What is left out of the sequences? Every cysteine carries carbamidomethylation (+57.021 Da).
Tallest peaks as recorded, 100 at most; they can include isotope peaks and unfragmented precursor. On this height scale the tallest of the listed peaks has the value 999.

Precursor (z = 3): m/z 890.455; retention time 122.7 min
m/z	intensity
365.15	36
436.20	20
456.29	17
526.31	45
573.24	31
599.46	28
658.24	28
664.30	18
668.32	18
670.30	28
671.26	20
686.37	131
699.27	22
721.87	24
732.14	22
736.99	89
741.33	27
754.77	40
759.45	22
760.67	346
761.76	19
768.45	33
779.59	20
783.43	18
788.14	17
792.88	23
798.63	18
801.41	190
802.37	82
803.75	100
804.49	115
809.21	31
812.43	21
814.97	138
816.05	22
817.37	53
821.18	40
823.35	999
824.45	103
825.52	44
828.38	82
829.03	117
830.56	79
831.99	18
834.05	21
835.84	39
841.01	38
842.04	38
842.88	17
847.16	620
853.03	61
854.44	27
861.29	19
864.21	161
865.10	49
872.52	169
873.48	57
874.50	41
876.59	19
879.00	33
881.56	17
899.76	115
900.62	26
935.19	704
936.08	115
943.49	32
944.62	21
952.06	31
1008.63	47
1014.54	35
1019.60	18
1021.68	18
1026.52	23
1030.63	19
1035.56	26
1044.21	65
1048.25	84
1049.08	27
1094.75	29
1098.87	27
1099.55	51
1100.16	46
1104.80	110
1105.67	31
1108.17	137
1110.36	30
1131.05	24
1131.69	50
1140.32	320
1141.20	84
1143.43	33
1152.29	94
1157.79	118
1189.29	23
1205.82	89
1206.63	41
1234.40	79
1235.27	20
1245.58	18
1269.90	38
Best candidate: DFPAAGSAARRDVQNVAAAPELAMGAL
How sure: 99%
Explained intensity: 59%; Bond coverage: 11 of 26; Source protein: Sulfhydryl oxidase 1 (QSOX1, O00391); Residues: 543-569; Species: Homo sapiens; Precursor neutral mass: 2668.343 Da; Order not shown by the fragments: D1-Q14, N15-V16, P20-E21
Identified fragments: 686.37 [y7-H2O] | 721.87 [b14^2] | 736.99 [b22^3] | 760.67 [b23^3] | 801.41 [y8] | 802.37 [y8 iso1] | 804.49 [b24^3] | 823.35 [b25^3] | 828.38 [b16^2] | 847.16 [b26^3] | 864.21 [b17^2] | 872.52 [y9] | 873.48 [y9 iso1] | 899.76 [b18^2] | 935.19 [b19^2] | 943.49 [y10] | 1014.54 [y11] | 1048.25 [b21^2] | 1104.80 [b22^2] | 1140.32 [b23^2] | 1205.82 [b24^2]

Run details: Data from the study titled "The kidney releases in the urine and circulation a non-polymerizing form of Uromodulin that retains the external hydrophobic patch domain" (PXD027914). Taxon: Homo sapiens. Protease: chymotrypsin. Peptide fragmentation: CID. Expect fragment mass errors of up to 0.5 m/z.